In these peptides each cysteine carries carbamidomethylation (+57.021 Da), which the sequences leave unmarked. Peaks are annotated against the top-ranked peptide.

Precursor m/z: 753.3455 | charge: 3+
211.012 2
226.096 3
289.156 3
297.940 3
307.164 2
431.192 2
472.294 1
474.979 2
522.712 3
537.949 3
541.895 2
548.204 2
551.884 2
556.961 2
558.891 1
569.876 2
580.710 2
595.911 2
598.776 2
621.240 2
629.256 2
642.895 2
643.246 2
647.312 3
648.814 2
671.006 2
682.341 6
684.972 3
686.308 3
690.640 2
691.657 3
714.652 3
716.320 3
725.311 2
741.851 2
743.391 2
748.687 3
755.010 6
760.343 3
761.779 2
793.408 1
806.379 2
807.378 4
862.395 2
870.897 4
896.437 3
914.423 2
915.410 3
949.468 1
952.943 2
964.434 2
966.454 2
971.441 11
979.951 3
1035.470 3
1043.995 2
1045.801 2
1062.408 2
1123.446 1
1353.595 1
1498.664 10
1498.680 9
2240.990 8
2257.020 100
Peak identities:
| m/z | ion |
|---|---|
| 289.156 | a3+ |
| 431.192 | b4+ |
| 629.256 | b6-H2O+ |
| 682.341 | y5+ |
| 760.343 | b7+ |
| 806.379 | y13++ |
| 862.395 | y14-NH3++ |
| 870.897 | y14++ |
| 914.423 | y15++ |
| 971.441 | y16++ |
| 1035.470 | y17++ |
| 1498.680 | y12+ |
Proposed peptide: TSQNSELN[Deamidated]N[Deamidated]MQDLVEDYKK (45%); else TSQNSELN[Deamidated]NMQ[Deamidated]DLVEDYKK (20%); else TSQNSELNN[Deamidated]MQ[Deamidated]DLVEDYKK (15%)
Precursor neutral mass: 2257.015 Da

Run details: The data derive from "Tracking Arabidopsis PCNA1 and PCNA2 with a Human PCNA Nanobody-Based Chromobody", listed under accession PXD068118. The material is from Arabidopsis thaliana. Buds cross-linked with formaldehyde, nuclear extract sonicated, RFP-Trap magnetic agarose immunoprecipitation, Laemmli elution, methanol precipitation, DTT/iodoacetamide, trypsin digestion; nanoElute 2 with Aurora 25 cm C18 column, 70-min gradient, timsTOF Pro 2 DDA. Experimental condition: material: flower buds; genotype: pPCNA1-PCNA1-TagRFP expressing; treatment: pull-down with RFP-Trap; extract: formaldehyde cross-linked RFP-Trap immunoprecipitate. Cleaved with trypsin. The peptides were measured on timsTOF Pro 2.